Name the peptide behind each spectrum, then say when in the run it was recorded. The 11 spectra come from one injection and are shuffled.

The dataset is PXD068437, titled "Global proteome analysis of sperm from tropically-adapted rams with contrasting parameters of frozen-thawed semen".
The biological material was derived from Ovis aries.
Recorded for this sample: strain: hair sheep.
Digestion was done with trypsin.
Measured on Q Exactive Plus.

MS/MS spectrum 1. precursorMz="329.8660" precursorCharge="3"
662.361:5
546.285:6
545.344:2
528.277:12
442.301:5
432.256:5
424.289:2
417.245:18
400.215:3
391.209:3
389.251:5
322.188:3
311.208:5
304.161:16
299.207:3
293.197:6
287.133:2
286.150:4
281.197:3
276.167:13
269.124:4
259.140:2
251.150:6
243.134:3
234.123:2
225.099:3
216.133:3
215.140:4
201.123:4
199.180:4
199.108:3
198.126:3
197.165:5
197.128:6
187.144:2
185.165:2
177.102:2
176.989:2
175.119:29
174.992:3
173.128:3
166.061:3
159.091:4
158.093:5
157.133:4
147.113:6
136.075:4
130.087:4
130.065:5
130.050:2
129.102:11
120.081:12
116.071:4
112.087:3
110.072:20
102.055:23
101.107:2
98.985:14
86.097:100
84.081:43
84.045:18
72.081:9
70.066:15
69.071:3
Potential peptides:
1. KSILELER (confidence 0.99)
Interpreted peaks:
662.361:5 (n/a)
546.285:6 (y4)
545.344:2 (n/a)
528.277:12 (y4-H2O)
442.301:5 (b4)
432.256:5 (n/a)
424.289:2 (b4-H2O)
417.245:18 (y3)
400.215:3 (y3-NH3)
391.209:3 (n/a)
389.251:5 (n/a)
322.188:3 (n/a)
311.208:5 (b3-H2O)
304.161:16 (y2)
299.207:3 (n/a)
293.197:6 (n/a)
287.133:2 (y2-NH3)
286.150:4 (y2-H2O)
281.197:3 (n/a)
276.167:13 (n/a)
269.124:4 (n/a)
259.140:2 (n/a)
251.150:6 (n/a)
243.134:3 (internal LE)
234.123:2 (n/a)
225.099:3 (n/a)
216.133:3 (b2)
215.140:4 (internal LE-CO)
201.123:4 (internal SI)
199.180:4 (n/a)
199.108:3 (b2-NH3)
198.126:3 (b2-H2O)
197.165:5 (n/a)
197.128:6 (n/a)
187.144:2 (n/a)
185.165:2 (n/a)
177.102:2 (n/a)
176.989:2 (n/a)
175.119:29 (y1)
174.992:3 (n/a)
173.128:3 (internal SI-CO)
166.061:3 (n/a)
159.091:4 (n/a)
158.093:5 (y1-NH3)
157.133:4 (n/a)
147.113:6 (n/a)
136.075:4 (n/a)
130.087:4 (n/a)
130.065:5 (n/a)
130.050:2 (n/a)
129.102:11 (n/a)
120.081:12 (n/a)
116.071:4 (n/a)
112.087:3 (imm. R-NH3)
110.072:20 (n/a)
102.055:23 (imm. E)
101.107:2 (a1)
98.985:14 (n/a)
86.097:100 (imm. L/I)
84.081:43 (imm. K-NH3)
84.045:18 (imm. E-H2O)
72.081:9 (n/a)
70.066:15 (n/a)
69.071:3 (n/a)
tR = 32.4 min

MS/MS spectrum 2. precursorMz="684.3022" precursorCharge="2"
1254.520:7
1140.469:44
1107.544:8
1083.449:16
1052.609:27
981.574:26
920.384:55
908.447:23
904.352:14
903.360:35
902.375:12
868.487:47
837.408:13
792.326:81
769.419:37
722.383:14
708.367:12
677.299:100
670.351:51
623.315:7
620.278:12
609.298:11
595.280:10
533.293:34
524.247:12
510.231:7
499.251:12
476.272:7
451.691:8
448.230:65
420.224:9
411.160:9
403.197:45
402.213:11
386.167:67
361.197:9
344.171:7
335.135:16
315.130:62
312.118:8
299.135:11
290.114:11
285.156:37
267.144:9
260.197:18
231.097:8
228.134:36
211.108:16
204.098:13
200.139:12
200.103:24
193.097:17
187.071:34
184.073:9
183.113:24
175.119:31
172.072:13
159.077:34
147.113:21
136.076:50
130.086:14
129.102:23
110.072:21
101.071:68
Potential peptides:
1. LNGYQDGGDSWR (confidence 0.99)
Interpreted peaks:
1254.520:7 (y11)
1140.469:44 (y10)
1107.544:8 (n/a)
1083.449:16 (y9)
1052.609:27 (n/a)
981.574:26 (n/a)
920.384:55 (n/a)
908.447:23 (n/a)
904.352:14 (n/a)
903.360:35 (n/a)
902.375:12 (n/a)
868.487:47 (n/a)
837.408:13 (n/a)
792.326:81 (y7)
769.419:37 (n/a)
722.383:14 (n/a)
708.367:12 (n/a)
677.299:100 (y6)
670.351:51 (n/a)
623.315:7 (n/a)
620.278:12 (y5)
609.298:11 (n/a)
595.280:10 (n/a)
533.293:34 (n/a)
524.247:12 (n/a)
510.231:7 (n/a)
499.251:12 (n/a)
476.272:7 (n/a)
451.691:8 (y8-H2O++)
448.230:65 (y3)
420.224:9 (n/a)
411.160:9 (n/a)
403.197:45 (n/a)
402.213:11 (n/a)
386.167:67 (n/a)
361.197:9 (y2)
344.171:7 (y2-NH3)
335.135:16 (internal NGY)
315.130:62 (n/a)
312.118:8 (n/a)
299.135:11 (n/a)
290.114:11 (n/a)
285.156:37 (b3)
267.144:9 (b3-H2O)
260.197:18 (n/a)
231.097:8 (n/a)
228.134:36 (b2)
211.108:16 (b2-NH3)
204.098:13 (n/a)
200.139:12 (a2)
200.103:24 (n/a)
193.097:17 (n/a)
187.071:34 (n/a)
184.073:9 (n/a)
183.113:24 (n/a)
175.119:31 (y1)
172.072:13 (internal NG)
159.077:34 (n/a)
147.113:21 (n/a)
136.076:50 (imm. Y)
130.086:14 (n/a)
129.102:23 (n/a)
110.072:21 (n/a)
101.071:68 (imm. Q)
Another precursor seems to contribute: DAQAIVVHGSELK, charge 2, m/z 683.87; its peaks: y1 147.113, b2 187.071, y2 260.197, b3 315.130, b4 386.167, y4 476.272, b5 499.251, y5 533.293, y6 670.351, y7 769.419, y8 868.487, y9 981.574, y10 1052.609, b11 1107.544
tR = 32.1 min

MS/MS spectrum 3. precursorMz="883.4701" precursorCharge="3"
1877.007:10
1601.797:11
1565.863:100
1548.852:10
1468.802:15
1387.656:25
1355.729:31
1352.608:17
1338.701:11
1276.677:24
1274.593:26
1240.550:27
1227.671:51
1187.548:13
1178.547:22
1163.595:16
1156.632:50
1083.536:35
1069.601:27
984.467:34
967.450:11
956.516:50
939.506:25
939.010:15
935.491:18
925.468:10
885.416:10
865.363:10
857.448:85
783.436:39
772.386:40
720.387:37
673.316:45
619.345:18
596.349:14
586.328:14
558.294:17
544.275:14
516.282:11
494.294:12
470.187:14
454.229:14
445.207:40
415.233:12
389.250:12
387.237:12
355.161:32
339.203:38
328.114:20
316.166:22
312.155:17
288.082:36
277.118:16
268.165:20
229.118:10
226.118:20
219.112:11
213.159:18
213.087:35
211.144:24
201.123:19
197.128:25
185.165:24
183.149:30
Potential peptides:
1. VPAFELDPDVPLQASLVHTTETIR (confidence 0.99)
Interpreted peaks:
1877.007:10 (y17)
1601.797:11 (n/a)
1565.863:100 (y14)
1548.852:10 (y14-NH3)
1468.802:15 (y13)
1387.656:25 (n/a)
1355.729:31 (y12)
1352.608:17 (n/a)
1338.701:11 (y12-NH3)
1276.677:24 (n/a)
1274.593:26 (n/a)
1240.550:27 (n/a)
1227.671:51 (y11)
1187.548:13 (n/a)
1178.547:22 (n/a)
1163.595:16 (n/a)
1156.632:50 (y10)
1083.536:35 (b10)
1069.601:27 (y9)
984.467:34 (b9)
967.450:11 (n/a)
956.516:50 (y8)
939.506:25 (y17++ 13C)
939.010:15 (y17++)
935.491:18 (n/a)
925.468:10 (n/a)
885.416:10 (n/a)
865.363:10 (n/a)
857.448:85 (y7)
783.436:39 (y14++)
772.386:40 (b7)
720.387:37 (y6)
673.316:45 (internal PAFELD)
619.345:18 (y5)
596.349:14 (n/a)
586.328:14 (n/a)
558.294:17 (internal PAFEL)
544.275:14 (b5)
516.282:11 (a5)
494.294:12 (n/a)
470.187:14 (n/a)
454.229:14 (n/a)
445.207:40 (internal PAFE)
415.233:12 (b4)
389.250:12 (y3)
387.237:12 (a4)
355.161:32 (n/a)
339.203:38 (internal PLQ)
328.114:20 (internal DPD)
316.166:22 (internal PAF)
312.155:17 (internal PDV)
288.082:36 (n/a)
277.118:16 (internal FE)
268.165:20 (b3)
229.118:10 (internal LD)
226.118:20 (n/a)
219.112:11 (internal AF)
213.159:18 (internal LV)
213.087:35 (internal DP)
211.144:24 (internal PL)
201.123:19 (internal SL)
197.128:25 (b2)
185.165:24 (internal LV-CO)
183.149:30 (internal PL-CO)
tR = 84.5 min

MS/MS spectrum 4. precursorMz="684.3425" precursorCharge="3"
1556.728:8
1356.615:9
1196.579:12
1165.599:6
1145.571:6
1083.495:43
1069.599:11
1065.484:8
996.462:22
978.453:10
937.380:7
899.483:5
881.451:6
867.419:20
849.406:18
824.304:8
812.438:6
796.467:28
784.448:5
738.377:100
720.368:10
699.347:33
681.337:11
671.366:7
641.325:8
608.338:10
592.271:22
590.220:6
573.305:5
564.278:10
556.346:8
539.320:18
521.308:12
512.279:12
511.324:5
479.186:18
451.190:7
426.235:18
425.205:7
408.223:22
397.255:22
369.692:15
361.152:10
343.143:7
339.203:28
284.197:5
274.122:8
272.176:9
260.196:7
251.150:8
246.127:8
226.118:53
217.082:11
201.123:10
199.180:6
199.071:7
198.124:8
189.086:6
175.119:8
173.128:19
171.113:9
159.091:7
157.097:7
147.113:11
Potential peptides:
1. GVPQLSLC[Carbamidomethyl]LSEEPEDHIK (confidence 0.99)
Interpreted peaks:
1556.728:8 (y13)
1356.615:9 (y11)
1196.579:12 (y10)
1165.599:6 (n/a)
1145.571:6 (n/a)
1083.495:43 (y9)
1069.599:11 (n/a)
1065.484:8 (y9-H2O)
996.462:22 (y8)
978.453:10 (y8-H2O)
937.380:7 (n/a)
899.483:5 (n/a)
881.451:6 (n/a)
867.419:20 (y7)
849.406:18 (y7-H2O)
824.304:8 (n/a)
812.438:6 (n/a)
796.467:28 (n/a)
784.448:5 (n/a)
738.377:100 (y6)
720.368:10 (y6-H2O)
699.347:33 (internal PQLSLC[Carbamidomethyl])
681.337:11 (n/a)
671.366:7 (n/a)
641.325:8 (y5)
608.338:10 (n/a)
592.271:22 (internal PEDHI)
590.220:6 (n/a)
573.305:5 (n/a)
564.278:10 (n/a)
556.346:8 (n/a)
539.320:18 (internal PQLSL)
521.308:12 (n/a)
512.279:12 (y4)
511.324:5 (n/a)
479.186:18 (internal PEDH)
451.190:7 (n/a)
426.235:18 (internal PQLS)
425.205:7 (y7-H2O++)
408.223:22 (n/a)
397.255:22 (y3)
369.692:15 (y6++)
361.152:10 (internal SLC[Carbamidomethyl])
343.143:7 (internal SLC[Carbamidomethyl]-H2O)
339.203:28 (internal PQL)
284.197:5 (n/a)
274.122:8 (n/a)
272.176:9 (n/a)
260.196:7 (y2)
251.150:8 (n/a)
246.127:8 (n/a)
226.118:53 (n/a)
217.082:11 (n/a)
201.123:10 (n/a)
199.180:6 (n/a)
199.071:7 (n/a)
198.124:8 (n/a)
189.086:6 (n/a)
175.119:8 (n/a)
173.128:19 (n/a)
171.113:9 (n/a)
159.091:7 (n/a)
157.097:7 (b2)
147.113:11 (y1)
tR = 56.7 min

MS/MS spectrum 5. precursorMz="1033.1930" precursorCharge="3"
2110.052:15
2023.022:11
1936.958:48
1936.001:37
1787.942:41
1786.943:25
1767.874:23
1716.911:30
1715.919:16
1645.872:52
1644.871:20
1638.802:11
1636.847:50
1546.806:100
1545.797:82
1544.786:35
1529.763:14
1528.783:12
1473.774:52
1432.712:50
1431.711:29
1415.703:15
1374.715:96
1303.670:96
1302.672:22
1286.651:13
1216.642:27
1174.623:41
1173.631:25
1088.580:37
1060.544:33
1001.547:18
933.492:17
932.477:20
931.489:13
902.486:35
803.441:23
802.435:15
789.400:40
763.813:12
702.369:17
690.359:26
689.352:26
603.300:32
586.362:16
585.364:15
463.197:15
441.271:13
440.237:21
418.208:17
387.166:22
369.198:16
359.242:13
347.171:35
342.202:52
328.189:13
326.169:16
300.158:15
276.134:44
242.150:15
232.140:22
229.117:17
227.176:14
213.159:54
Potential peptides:
1. LVEVAFESLSSPAMYVASQSVLSVYAHGR (confidence 0.99)
Interpreted peaks:
2110.052:15 (y20)
2023.022:11 (y19)
1936.958:48 (n/a)
1936.001:37 (n/a)
1787.942:41 (n/a)
1786.943:25 (n/a)
1767.874:23 (y16)
1716.911:30 (n/a)
1715.919:16 (n/a)
1645.872:52 (n/a)
1644.871:20 (n/a)
1638.802:11 (n/a)
1636.847:50 (y15)
1546.806:100 (n/a)
1545.797:82 (n/a)
1544.786:35 (n/a)
1529.763:14 (n/a)
1528.783:12 (n/a)
1473.774:52 (y14)
1432.712:50 (n/a)
1431.711:29 (n/a)
1415.703:15 (n/a)
1374.715:96 (y13)
1303.670:96 (y12)
1302.672:22 (n/a)
1286.651:13 (y12-NH3)
1216.642:27 (y11)
1174.623:41 (n/a)
1173.631:25 (n/a)
1088.580:37 (y10)
1060.544:33 (n/a)
1001.547:18 (y9)
933.492:17 (n/a)
932.477:20 (n/a)
931.489:13 (n/a)
902.486:35 (y8)
803.441:23 (n/a)
802.435:15 (n/a)
789.400:40 (y7)
763.813:12 (n/a)
702.369:17 (y6)
690.359:26 (n/a)
689.352:26 (n/a)
603.300:32 (y5)
586.362:16 (n/a)
585.364:15 (n/a)
463.197:15 (n/a)
441.271:13 (b4)
440.237:21 (y4)
418.208:17 (n/a)
387.166:22 (internal SPAM)
369.198:16 (y3)
359.242:13 (n/a)
347.171:35 (n/a)
342.202:52 (b3)
328.189:13 (internal VEV)
326.169:16 (n/a)
300.158:15 (internal EVA)
276.134:44 (n/a)
242.150:15 (n/a)
232.140:22 (y2)
229.117:17 (internal VE)
227.176:14 (n/a)
213.159:54 (b2)
tR = 113.9 min

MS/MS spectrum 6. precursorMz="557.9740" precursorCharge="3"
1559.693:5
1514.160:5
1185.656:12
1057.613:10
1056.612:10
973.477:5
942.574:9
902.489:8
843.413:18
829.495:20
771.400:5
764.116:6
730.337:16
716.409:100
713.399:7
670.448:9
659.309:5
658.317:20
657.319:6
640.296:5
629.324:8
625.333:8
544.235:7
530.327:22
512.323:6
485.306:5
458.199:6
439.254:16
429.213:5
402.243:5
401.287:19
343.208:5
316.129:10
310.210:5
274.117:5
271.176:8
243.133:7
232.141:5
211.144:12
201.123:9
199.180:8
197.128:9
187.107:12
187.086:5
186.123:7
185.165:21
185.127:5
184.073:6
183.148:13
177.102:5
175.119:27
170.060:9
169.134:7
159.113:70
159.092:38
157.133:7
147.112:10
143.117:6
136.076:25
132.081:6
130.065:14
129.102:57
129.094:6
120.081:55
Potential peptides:
1. SVDGKENLIWELLR (confidence 0.99)
Interpreted peaks:
1559.693:5 (n/a)
1514.160:5 (n/a)
1185.656:12 (y9)
1057.613:10 (y8 13C)
1056.612:10 (y8)
973.477:5 (n/a)
942.574:9 (y7)
902.489:8 (n/a)
843.413:18 (b8)
829.495:20 (y6)
771.400:5 (n/a)
764.116:6 (n/a)
730.337:16 (b7)
716.409:100 (y5)
713.399:7 (n/a)
670.448:9 (n/a)
659.309:5 (n/a)
658.317:20 (n/a)
657.319:6 (n/a)
640.296:5 (n/a)
629.324:8 (n/a)
625.333:8 (n/a)
544.235:7 (n/a)
530.327:22 (y4)
512.323:6 (y4-H2O)
485.306:5 (n/a)
458.199:6 (n/a)
439.254:16 (n/a)
429.213:5 (internal IWE)
402.243:5 (n/a)
401.287:19 (y3)
343.208:5 (n/a)
316.129:10 (internal WE)
310.210:5 (n/a)
274.117:5 (n/a)
271.176:8 (y2-NH3)
243.133:7 (internal EL)
232.141:5 (n/a)
211.144:12 (n/a)
201.123:9 (n/a)
199.180:8 (n/a)
197.128:9 (n/a)
187.107:12 (b2)
187.086:5 (n/a)
186.123:7 (internal GK)
185.165:21 (n/a)
185.127:5 (n/a)
184.073:6 (n/a)
183.148:13 (n/a)
177.102:5 (n/a)
175.119:27 (y1)
170.060:9 (n/a)
169.134:7 (n/a)
159.113:70 (a2)
159.092:38 (imm. W)
157.133:7 (n/a)
147.112:10 (n/a)
143.117:6 (n/a)
136.076:25 (n/a)
132.081:6 (n/a)
130.065:14 (n/a)
129.102:57 (n/a)
129.094:6 (n/a)
120.081:55 (n/a)
tR = 86.1 min

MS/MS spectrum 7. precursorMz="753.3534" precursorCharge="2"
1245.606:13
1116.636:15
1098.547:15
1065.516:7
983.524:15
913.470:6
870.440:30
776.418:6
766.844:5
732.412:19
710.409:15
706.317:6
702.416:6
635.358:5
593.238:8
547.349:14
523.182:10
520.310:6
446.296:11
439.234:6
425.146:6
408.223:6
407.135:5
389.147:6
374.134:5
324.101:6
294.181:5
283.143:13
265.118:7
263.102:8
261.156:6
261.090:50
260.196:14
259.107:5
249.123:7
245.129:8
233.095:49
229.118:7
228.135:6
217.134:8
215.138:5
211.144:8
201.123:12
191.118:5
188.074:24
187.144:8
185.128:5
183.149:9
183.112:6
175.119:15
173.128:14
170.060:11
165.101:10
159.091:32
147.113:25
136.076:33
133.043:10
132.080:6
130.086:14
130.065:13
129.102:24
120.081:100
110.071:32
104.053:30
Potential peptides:
1. MEFDIC[Carbamidomethyl]YTSVLK (confidence 0.99)
Interpreted peaks:
1245.606:13 (y10)
1116.636:15 (n/a)
1098.547:15 (y9)
1065.516:7 (n/a)
983.524:15 (y8)
913.470:6 (n/a)
870.440:30 (y7)
776.418:6 (n/a)
766.844:5 (n/a)
732.412:19 (n/a)
710.409:15 (y6)
706.317:6 (n/a)
702.416:6 (n/a)
635.358:5 (n/a)
593.238:8 (n/a)
547.349:14 (y5)
523.182:10 (b4)
520.310:6 (n/a)
446.296:11 (y4)
439.234:6 (n/a)
425.146:6 (internal C[Carbamidomethyl]YT)
408.223:6 (n/a)
407.135:5 (internal C[Carbamidomethyl]YT-H2O)
389.147:6 (internal DIC[Carbamidomethyl])
374.134:5 (n/a)
324.101:6 (internal C[Carbamidomethyl]Y)
294.181:5 (n/a)
283.143:13 (n/a)
265.118:7 (internal YT)
263.102:8 (internal FD)
261.156:6 (n/a)
261.090:50 (b2)
260.196:14 (y2)
259.107:5 (n/a)
249.123:7 (n/a)
245.129:8 (n/a)
233.095:49 (a2)
229.118:7 (internal DI)
228.135:6 (n/a)
217.134:8 (n/a)
215.138:5 (n/a)
211.144:8 (n/a)
201.123:12 (internal DI-CO)
191.118:5 (n/a)
188.074:24 (n/a)
187.144:8 (n/a)
185.128:5 (n/a)
183.149:9 (n/a)
183.112:6 (n/a)
175.119:15 (n/a)
173.128:14 (n/a)
170.060:11 (n/a)
165.101:10 (n/a)
159.091:32 (n/a)
147.113:25 (y1)
136.076:33 (imm. Y)
133.043:10 (imm. C(cam))
132.080:6 (n/a)
130.086:14 (y1-NH3)
130.065:13 (n/a)
129.102:24 (y1-H2O)
120.081:100 (imm. F)
110.071:32 (n/a)
104.053:30 (imm. M)
tR = 77.4 min

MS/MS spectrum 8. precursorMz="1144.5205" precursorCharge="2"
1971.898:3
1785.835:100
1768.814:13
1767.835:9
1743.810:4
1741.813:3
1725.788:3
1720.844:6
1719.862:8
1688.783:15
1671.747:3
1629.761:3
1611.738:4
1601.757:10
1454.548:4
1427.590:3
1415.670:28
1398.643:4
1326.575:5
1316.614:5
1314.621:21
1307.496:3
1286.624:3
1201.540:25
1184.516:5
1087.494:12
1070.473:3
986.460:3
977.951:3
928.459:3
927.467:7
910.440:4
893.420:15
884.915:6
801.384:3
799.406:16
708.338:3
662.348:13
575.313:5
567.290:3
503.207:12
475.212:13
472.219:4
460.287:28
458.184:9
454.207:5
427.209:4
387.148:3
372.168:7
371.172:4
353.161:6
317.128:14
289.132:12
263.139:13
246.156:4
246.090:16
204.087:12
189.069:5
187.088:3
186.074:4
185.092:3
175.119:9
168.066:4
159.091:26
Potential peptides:
1. GMGAWPSWTLNC[Carbamidomethyl]QHSDTLAR (confidence 0.99)
Interpreted peaks:
1971.898:3 (y16)
1785.835:100 (y15)
1768.814:13 (y15-NH3)
1767.835:9 (y15-H2O)
1743.810:4 (n/a)
1741.813:3 (n/a)
1725.788:3 (n/a)
1720.844:6 (n/a)
1719.862:8 (n/a)
1688.783:15 (y14)
1671.747:3 (y14-NH3)
1629.761:3 (n/a)
1611.738:4 (n/a)
1601.757:10 (y13)
1454.548:4 (n/a)
1427.590:3 (n/a)
1415.670:28 (y12)
1398.643:4 (y12-NH3)
1326.575:5 (n/a)
1316.614:5 (n/a)
1314.621:21 (y11)
1307.496:3 (n/a)
1286.624:3 (n/a)
1201.540:25 (b11)
1184.516:5 (b11-NH3)
1087.494:12 (b10)
1070.473:3 (y9-NH3)
986.460:3 (y16++)
977.951:3 (y16-NH3++)
928.459:3 (n/a)
927.467:7 (y8)
910.440:4 (y8-NH3)
893.420:15 (y15++)
884.915:6 (y15-NH3++)
801.384:3 (y13++)
799.406:16 (y7)
708.338:3 (y12++)
662.348:13 (y6)
575.313:5 (y5)
567.290:3 (n/a)
503.207:12 (b5)
475.212:13 (a5)
472.219:4 (internal PSWT)
460.287:28 (y4)
458.184:9 (n/a)
454.207:5 (n/a)
427.209:4 (n/a)
387.148:3 (n/a)
372.168:7 (n/a)
371.172:4 (internal WPS)
353.161:6 (internal WPS-H2O)
317.128:14 (b4)
289.132:12 (a4)
263.139:13 (n/a)
246.156:4 (y2)
246.090:16 (b3)
204.087:12 (n/a)
189.069:5 (b2)
187.088:3 (n/a)
186.074:4 (n/a)
185.092:3 (internal PS)
175.119:9 (y1)
168.066:4 (n/a)
159.091:26 (imm. W)
tR = 62.9 min

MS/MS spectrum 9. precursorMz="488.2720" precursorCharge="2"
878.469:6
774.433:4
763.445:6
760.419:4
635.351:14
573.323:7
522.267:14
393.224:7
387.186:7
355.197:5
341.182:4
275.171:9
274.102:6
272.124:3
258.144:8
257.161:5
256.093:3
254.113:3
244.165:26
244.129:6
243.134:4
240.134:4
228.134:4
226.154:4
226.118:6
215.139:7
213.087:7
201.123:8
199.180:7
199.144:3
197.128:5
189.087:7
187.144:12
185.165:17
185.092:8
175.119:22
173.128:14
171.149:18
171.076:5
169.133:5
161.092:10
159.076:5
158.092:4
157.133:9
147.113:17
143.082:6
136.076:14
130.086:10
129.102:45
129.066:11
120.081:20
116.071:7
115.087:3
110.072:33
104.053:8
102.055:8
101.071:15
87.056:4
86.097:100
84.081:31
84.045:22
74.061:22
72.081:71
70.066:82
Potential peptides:
1. TSTISLEPK (confidence 0.98)
Interpreted peaks:
878.469:6 (n/a)
774.433:4 (n/a)
763.445:6 (n/a)
760.419:4 (n/a)
635.351:14 (n/a)
573.323:7 (y5)
522.267:14 (n/a)
393.224:7 (n/a)
387.186:7 (n/a)
355.197:5 (y3-H2O)
341.182:4 (n/a)
275.171:9 (n/a)
274.102:6 (n/a)
272.124:3 (b3-H2O)
258.144:8 (n/a)
257.161:5 (n/a)
256.093:3 (n/a)
254.113:3 (n/a)
244.165:26 (y2)
244.129:6 (n/a)
243.134:4 (n/a)
240.134:4 (n/a)
228.134:4 (n/a)
226.154:4 (y2-H2O)
226.118:6 (n/a)
215.139:7 (n/a)
213.087:7 (n/a)
201.123:8 (n/a)
199.180:7 (n/a)
199.144:3 (n/a)
197.128:5 (n/a)
189.087:7 (b2)
187.144:12 (n/a)
185.165:17 (n/a)
185.092:8 (n/a)
175.119:22 (n/a)
173.128:14 (n/a)
171.149:18 (n/a)
171.076:5 (b2-H2O)
169.133:5 (n/a)
161.092:10 (a2)
159.076:5 (n/a)
158.092:4 (n/a)
157.133:9 (n/a)
147.113:17 (y1)
143.082:6 (n/a)
136.076:14 (n/a)
130.086:10 (y1-NH3)
129.102:45 (y1-H2O)
129.066:11 (n/a)
120.081:20 (n/a)
116.071:7 (n/a)
115.087:3 (n/a)
110.072:33 (n/a)
104.053:8 (n/a)
102.055:8 (imm. E)
101.071:15 (n/a)
87.056:4 (n/a)
86.097:100 (imm. L/I)
84.081:31 (imm. K-NH3)
84.045:22 (imm. E-H2O)
74.061:22 (a1)
72.081:71 (n/a)
70.066:82 (imm. P)
tR = 31.2 min

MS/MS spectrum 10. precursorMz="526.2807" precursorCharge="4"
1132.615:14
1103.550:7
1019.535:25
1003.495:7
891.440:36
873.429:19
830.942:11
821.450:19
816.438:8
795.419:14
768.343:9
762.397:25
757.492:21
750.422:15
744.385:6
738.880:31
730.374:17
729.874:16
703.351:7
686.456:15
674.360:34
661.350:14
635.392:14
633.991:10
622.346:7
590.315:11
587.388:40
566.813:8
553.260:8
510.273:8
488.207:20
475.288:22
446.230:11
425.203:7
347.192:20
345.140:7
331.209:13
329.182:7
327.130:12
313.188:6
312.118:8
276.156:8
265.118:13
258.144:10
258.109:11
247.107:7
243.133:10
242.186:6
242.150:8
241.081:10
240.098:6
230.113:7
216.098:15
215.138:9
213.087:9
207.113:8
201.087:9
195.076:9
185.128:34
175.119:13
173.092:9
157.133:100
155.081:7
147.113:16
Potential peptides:
1. ALQEALESQLKETADKAEK (confidence 0.99)
Interpreted peaks:
1132.615:14 (y10)
1103.550:7 (n/a)
1019.535:25 (y9)
1003.495:7 (n/a)
891.440:36 (y8)
873.429:19 (y8-H2O)
830.942:11 (y15++)
821.450:19 (n/a)
816.438:8 (n/a)
795.419:14 (y14++)
768.343:9 (n/a)
762.397:25 (y7)
757.492:21 (n/a)
750.422:15 (n/a)
744.385:6 (y7-H2O)
738.880:31 (y13++)
730.374:17 (y13-NH3++)
729.874:16 (y13-H2O++)
703.351:7 (n/a)
686.456:15 (n/a)
674.360:34 (y12++)
661.350:14 (y6)
635.392:14 (n/a)
633.991:10 (n/a)
622.346:7 (n/a)
590.315:11 (y5)
587.388:40 (n/a)
566.813:8 (y10++)
553.260:8 (n/a)
510.273:8 (y9++)
488.207:20 (n/a)
475.288:22 (y4)
446.230:11 (n/a)
425.203:7 (b4-NH3)
347.192:20 (y3)
345.140:7 (internal ESQ)
331.209:13 (n/a)
329.182:7 (y3-H2O)
327.130:12 (internal ESQ-H2O)
313.188:6 (b3)
312.118:8 (n/a)
276.156:8 (y2)
265.118:13 (n/a)
258.144:10 (y2-H2O)
258.109:11 (internal QE)
247.107:7 (n/a)
243.133:10 (internal LE)
242.186:6 (internal LK)
242.150:8 (internal LQ)
241.081:10 (n/a)
240.098:6 (internal QE-H2O)
230.113:7 (internal QE-CO)
216.098:15 (internal SQ)
215.138:9 (internal LE-CO)
213.087:9 (n/a)
207.113:8 (n/a)
201.087:9 (internal EA)
195.076:9 (n/a)
185.128:34 (b2)
175.119:13 (n/a)
173.092:9 (internal TA)
157.133:100 (a2)
155.081:7 (internal TA-H2O)
147.113:16 (y1)
Another precursor seems to contribute: RDESPPLAHWQETLDVGR, charge 4, m/z 527.27; its peaks: y1 175.119, y3 331.209, b4 488.207, b9 1003.495, y9 1103.550
tR = 52.5 min

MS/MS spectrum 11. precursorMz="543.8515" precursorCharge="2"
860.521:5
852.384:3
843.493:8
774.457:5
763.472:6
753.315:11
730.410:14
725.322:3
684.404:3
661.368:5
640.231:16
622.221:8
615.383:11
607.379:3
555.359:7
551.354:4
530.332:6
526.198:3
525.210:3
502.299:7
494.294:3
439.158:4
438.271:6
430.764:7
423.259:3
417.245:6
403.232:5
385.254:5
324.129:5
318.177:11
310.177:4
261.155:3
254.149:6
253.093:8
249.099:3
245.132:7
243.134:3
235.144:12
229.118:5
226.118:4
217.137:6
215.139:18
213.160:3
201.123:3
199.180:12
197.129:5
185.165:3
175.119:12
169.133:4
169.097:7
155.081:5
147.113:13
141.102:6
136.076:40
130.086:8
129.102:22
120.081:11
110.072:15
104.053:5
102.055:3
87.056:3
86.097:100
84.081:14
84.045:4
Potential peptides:
1. LLPGVLALYK (confidence 0.99)
Interpreted peaks:
860.521:5 (y8)
852.384:3 (n/a)
843.493:8 (y8-NH3)
774.457:5 (n/a)
763.472:6 (y7)
753.315:11 (n/a)
730.410:14 (n/a)
725.322:3 (n/a)
684.404:3 (n/a)
661.368:5 (n/a)
640.231:16 (n/a)
622.221:8 (n/a)
615.383:11 (n/a)
607.379:3 (y5)
555.359:7 (n/a)
551.354:4 (internal PGVLAL)
530.332:6 (n/a)
526.198:3 (n/a)
525.210:3 (n/a)
502.299:7 (n/a)
494.294:3 (y4)
439.158:4 (n/a)
438.271:6 (internal PGVLA)
430.764:7 (y8++)
423.259:3 (y3)
417.245:6 (n/a)
403.232:5 (n/a)
385.254:5 (n/a)
324.129:5 (n/a)
318.177:11 (n/a)
310.177:4 (y2)
261.155:3 (n/a)
254.149:6 (internal PGV)
253.093:8 (n/a)
249.099:3 (n/a)
245.132:7 (n/a)
243.134:3 (n/a)
235.144:12 (n/a)
229.118:5 (n/a)
226.118:4 (n/a)
217.137:6 (n/a)
215.139:18 (n/a)
213.160:3 (n/a)
201.123:3 (n/a)
199.180:12 (a2)
197.129:5 (n/a)
185.165:3 (n/a)
175.119:12 (n/a)
169.133:4 (n/a)
169.097:7 (n/a)
155.081:5 (n/a)
147.113:13 (y1)
141.102:6 (n/a)
136.076:40 (imm. Y)
130.086:8 (y1-NH3)
129.102:22 (y1-H2O)
120.081:11 (n/a)
110.072:15 (n/a)
104.053:5 (n/a)
102.055:3 (n/a)
87.056:3 (n/a)
86.097:100 (imm. L/I)
84.081:14 (imm. K-NH3)
84.045:4 (n/a)
Another precursor seems to contribute: DHADSNIVIMLVGNK, charge 3, m/z 542.62; its peaks: b2 253.093, y2 261.155, y3 318.177, b3 324.129, y4 417.245, b4 439.158, y5 530.332, b6 640.231, y6 661.368, b7 753.315, y7 774.457, b8 852.384
tR = 67.3 min